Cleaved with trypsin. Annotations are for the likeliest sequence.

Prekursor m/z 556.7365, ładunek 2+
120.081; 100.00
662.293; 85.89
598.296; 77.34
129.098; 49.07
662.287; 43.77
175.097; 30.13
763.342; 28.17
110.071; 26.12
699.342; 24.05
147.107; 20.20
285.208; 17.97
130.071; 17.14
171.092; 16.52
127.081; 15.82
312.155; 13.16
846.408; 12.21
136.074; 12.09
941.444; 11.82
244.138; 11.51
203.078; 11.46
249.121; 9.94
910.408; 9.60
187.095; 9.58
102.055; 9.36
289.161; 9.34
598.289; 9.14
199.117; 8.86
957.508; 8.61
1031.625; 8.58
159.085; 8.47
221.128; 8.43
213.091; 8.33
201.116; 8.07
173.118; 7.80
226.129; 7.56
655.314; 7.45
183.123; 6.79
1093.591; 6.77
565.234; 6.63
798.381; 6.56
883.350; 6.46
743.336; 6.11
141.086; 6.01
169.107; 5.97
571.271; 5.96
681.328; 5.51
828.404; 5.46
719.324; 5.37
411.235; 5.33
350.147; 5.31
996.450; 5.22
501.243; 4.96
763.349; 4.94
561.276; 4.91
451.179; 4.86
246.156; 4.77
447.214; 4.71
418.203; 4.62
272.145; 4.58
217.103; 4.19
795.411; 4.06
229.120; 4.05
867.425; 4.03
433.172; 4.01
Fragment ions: y2 = 289.161, y3 = 418.203, y4 = 565.234, y5 = 662.293, y6 = 763.342, y7 = 910.408, b4 = 451.179, y4-CH4SO = 501.243, y5-CH4SO = 598.296, y6-CH4SO = 699.342, y7-CH4SO = 846.408, b4-H2O = 433.172, imm. E = 102.055, imm. F = 120.081
Proposed peptide: DSFTPM[Oxidation]ENR, 99%
Elemental formula: C45H69N13O18S; Theoretical neutral mass: 1111.4604 Da; Precursor mass error: -1.8 ppm